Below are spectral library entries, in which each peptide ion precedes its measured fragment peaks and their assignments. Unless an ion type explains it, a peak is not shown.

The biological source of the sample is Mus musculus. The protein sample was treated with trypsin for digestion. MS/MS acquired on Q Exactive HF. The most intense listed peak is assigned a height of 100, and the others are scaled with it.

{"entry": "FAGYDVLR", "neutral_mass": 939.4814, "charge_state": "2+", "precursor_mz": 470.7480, "MZ": [120.081, 722.383, 191.118, 793.419, 387.272, 175.119, 336.119, 219.113, 502.298, 136.076, 271.176, 193.097, 665.364, 158.093, 288.201, 185.165, 221.093, 276.135, 435.189, 213.161], "y": [100, 47, 27, 22, 20, 18, 12, 9, 9, 7, 6, 5, 4, 3, 3, 3, 3, 2, 2, 2], "label": ["imm F", "y6", "a2", "y7", "y3", "y1", "int. GYD", "b2", "y4", "imm Y", "y2-17", "int. GY-28", "y5", "y1-17", "y2", "int. VL-28", "int. GY", "b3", "int. GYDV", "int. VL"]}
Estimated probability: 0.99

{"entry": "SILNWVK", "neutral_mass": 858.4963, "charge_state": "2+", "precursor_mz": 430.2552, "MZ": [173.129, 159.092, 228.134, 414.213, 659.387, 432.261, 246.181, 201.123, 147.113, 546.303, 301.129, 130.086, 129.102, 400.199, 273.135, 529.275, 183.113, 513.281, 200.140], "y": [100, 24, 23, 22, 22, 11, 9, 9, 9, 8, 6, 5, 4, 4, 4, 3, 2, 2, 1], "label": ["a2", "imm W", "int. LN", "int. LNW", "y5", "y3", "y2", "b2", "y1", "y4", "int. NW", "y1-17", "y1-18", "int. NWV", "int. NW-28", "y4-17", "b2-18", "int. LNWV", "int. LN-28"]}
Estimated probability: 0.98

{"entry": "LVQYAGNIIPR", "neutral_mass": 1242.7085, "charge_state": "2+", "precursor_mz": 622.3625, "MZ": [740.444, 903.508, 669.407, 185.165, 272.172, 101.071, 175.120, 136.076, 213.160, 255.144, 1014.537, 385.256, 341.219, 612.385, 228.135, 498.340, 243.110, 285.156, 264.135, 292.130, 356.196, 363.167, 368.230], "y": [100, 93, 74, 74, 59, 34, 29, 27, 24, 22, 22, 19, 17, 15, 14, 14, 13, 12, 10, 6, 5, 4, 4], "label": ["y7", "y8", "y6", "a2", "y2", "imm Q", "y1", "imm Y", "b2", "y2-17", "y9-17", "y3", "b3", "y5", "int. VQ", "y4", "int. AGN", "int. GNI", "int. QY-28", "int. QY", "int. AGNI", "int. QYA", "y3-17"]}
Estimated probability: 0.99

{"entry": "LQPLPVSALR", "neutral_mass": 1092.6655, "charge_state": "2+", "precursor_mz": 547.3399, "MZ": [852.531, 642.393, 183.149, 242.150, 169.133, 175.119, 225.123, 446.273, 197.129, 321.701, 625.365, 211.145, 101.071, 355.197, 158.092, 835.503, 545.341, 428.262, 755.474, 272.162, 284.161, 339.203], "y": [100, 45, 18, 13, 13, 13, 9, 9, 7, 6, 6, 5, 4, 4, 3, 2, 2, 2, 2, 2, 1, 1], "label": ["y8", "y6", "int. PL-28", "b2", "int. PV-28", "y1", "b2-17", "y4", "int. PV", "y6^2", "y6-17", "int. PL", "imm Q", "int. PVSA", "y1-17", "y8-17", "y5", "y4-18", "y7", "int. SAL", "int. PVS", "b3"]}
Estimated probability: 0.99